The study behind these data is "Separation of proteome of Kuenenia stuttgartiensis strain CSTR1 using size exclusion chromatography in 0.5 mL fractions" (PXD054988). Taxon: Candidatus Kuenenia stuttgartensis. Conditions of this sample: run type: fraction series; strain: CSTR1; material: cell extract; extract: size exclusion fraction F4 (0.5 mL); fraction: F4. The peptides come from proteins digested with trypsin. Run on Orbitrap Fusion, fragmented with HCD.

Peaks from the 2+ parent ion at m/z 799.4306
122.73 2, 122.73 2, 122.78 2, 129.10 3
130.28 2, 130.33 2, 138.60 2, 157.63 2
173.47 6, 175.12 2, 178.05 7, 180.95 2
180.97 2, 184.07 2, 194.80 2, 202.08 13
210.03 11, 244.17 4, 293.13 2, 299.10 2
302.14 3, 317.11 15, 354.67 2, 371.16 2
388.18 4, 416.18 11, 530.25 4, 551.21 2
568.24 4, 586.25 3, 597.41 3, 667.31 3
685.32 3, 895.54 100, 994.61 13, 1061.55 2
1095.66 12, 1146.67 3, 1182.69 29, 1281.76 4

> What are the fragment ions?
  175.12 y1
  597.41 y5
  895.54 y8
  994.61 y9
  1095.66 y10
  1182.69 y11
  1281.76 y12
  202.08 b2
  317.11 b3
  416.18 b4
  184.07 b2-H2O
  299.10 b3-H2O
  586.25 b6-H2O
  685.32 b7-H2O
  388.18 a4
  302.14 internal SDV

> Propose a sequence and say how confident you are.
NSDVSTVPSNPLVIR, probability 99%